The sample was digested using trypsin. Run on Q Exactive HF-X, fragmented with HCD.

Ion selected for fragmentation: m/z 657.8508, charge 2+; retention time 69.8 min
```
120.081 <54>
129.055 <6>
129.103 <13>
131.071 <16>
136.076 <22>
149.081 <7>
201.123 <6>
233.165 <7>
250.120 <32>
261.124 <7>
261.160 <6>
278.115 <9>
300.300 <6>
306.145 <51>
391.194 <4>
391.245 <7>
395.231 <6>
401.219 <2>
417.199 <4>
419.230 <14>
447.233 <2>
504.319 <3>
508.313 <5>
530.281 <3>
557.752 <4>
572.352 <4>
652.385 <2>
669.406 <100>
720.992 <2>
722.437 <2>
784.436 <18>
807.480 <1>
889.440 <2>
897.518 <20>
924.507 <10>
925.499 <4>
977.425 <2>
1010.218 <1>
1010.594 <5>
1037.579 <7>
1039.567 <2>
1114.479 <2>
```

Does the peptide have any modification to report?
No modification to report.

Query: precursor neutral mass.
Neutral mass: 1313.687 Da; formula: (m/z − 1.00728) × 2.

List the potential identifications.
NYLSDTIIFTK
Chance of being right: 0.99
Other possibilities: none found

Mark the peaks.
Imm-F 120.081
y1-H2O 129.103
Imm-Y 136.076
a2 250.120
b2 278.115
b3 391.194
y3 395.231
internal-LSDT 417.199
y4 508.313
y6 722.437
y8 924.507
y9 1037.579

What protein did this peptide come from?
Uncharacterized protein (PF3D7_0212500, O96205), residues 1064 to 1074.

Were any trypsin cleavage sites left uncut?
Missed cleavages: none.